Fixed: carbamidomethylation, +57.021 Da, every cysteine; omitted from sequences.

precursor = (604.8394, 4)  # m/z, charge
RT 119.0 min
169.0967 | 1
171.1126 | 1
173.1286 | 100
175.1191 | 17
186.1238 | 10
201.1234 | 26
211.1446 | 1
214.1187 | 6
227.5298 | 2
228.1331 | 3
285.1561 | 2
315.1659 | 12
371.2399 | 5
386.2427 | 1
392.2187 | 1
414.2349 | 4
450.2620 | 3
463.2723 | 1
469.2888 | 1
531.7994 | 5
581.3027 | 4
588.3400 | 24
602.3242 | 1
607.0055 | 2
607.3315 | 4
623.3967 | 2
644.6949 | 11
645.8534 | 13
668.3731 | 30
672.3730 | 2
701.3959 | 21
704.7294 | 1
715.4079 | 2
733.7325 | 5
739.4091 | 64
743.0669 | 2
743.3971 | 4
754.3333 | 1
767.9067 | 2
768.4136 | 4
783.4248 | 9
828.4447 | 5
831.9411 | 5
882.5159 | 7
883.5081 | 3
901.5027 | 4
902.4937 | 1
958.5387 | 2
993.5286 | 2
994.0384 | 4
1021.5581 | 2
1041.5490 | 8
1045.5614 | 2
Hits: {"SLNVALRQMLDLYVCLRPVR": "99%"}
Modifications: only the fixed ones; Calculated mass: 2415.3243 Da; Error: +1.7 ppm; Bonds covered: 13 of 19
Peak annotations: y1 175.12, y3 371.24, y3^2 186.12, y7^2 450.26, y8^2 531.80, y9^2 588.34, y10^2 645.85, y13^2 831.94, y14^3 607.01, y15^3 644.69, y16^3 668.37, y17^3 701.40, y18^3 739.41, b2 201.12, b3 315.17, b4 414.23, b8 882.52, y5-NH3 623.40, y6-NH3 783.42, y6-NH3^2 392.22, y8-NH3 1045.56, a2 173.13, a4 386.24, internal VA 171.11, internal NV 214.12, internal LN 228.13, internal NVA 285.16, internal ALRQ 469.29

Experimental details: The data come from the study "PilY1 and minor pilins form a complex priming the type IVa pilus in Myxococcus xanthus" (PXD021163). The biological material was derived from Myxococcus xanthus DK 1622. Experimental condition: strain: DK1622 derivative. Digestion: trypsin. Measured on Q Exactive.